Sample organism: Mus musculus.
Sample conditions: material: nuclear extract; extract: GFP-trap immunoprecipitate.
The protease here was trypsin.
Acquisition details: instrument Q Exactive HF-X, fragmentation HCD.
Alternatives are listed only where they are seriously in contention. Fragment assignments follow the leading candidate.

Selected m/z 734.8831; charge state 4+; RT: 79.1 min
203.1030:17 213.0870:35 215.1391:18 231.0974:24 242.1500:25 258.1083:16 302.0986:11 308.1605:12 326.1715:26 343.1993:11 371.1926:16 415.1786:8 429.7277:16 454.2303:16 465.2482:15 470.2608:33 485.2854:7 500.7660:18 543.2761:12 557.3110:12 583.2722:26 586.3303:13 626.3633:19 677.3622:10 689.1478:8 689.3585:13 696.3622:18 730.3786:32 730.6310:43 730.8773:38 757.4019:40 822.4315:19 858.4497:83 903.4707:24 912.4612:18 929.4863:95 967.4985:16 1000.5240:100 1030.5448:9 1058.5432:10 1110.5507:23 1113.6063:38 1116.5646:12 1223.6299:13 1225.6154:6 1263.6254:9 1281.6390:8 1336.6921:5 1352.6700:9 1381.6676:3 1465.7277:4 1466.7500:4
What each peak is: 203.1030 a2+ | 213.0870 b2-H2O+ | 215.1391 int(TL) | 231.0974 b2+ | 242.1500 int(LQ) | 258.1083 int(QE) | 302.0986 int(GDE) | 326.1715 b3-H2O+ | 343.1993 int(TLQ) | 371.1926 int(LQE) | 429.7277 y7++ | 454.2303 b4-H2O+ | 465.2482 y8++ | 470.2608 y4+ | 500.7660 y9++ | 557.3110 y10++ | 583.2722 b5-H2O+ | 626.3633 y5+ | 677.3622 y23++++ | 696.3622 b6-H2O+ | 730.3786 precursor-H2O++++ | 730.6310 precursor-NH3++++ | 730.8773 precursor-NH3++++ isotope | 757.4019 y6+ | 822.4315 y21+++ | 858.4497 y7+ | 912.4612 b15++ | 929.4863 y8+ | 1000.5240 y9+ | 1030.5448 y18++ | 1113.6063 y10+ | 1116.5646 b9-H2O+ | 1225.6154 b21-NH3++ | 1263.6254 b10-H2O+ | 1281.6390 b10+ | 1466.7500 b12+
Best match: ETLQELYKEFKGDEILAATMRPPEK
Reliability: near certain
Also possible: none close
Monoisotopic mass: 2935.5001 Da
From protein: RING-type E3 ubiquitin-protein ligase PPIL2 (Ppil2, Q9D787)
Protein's organism: Mus musculus
Measured neutral mass: 2935.503 Da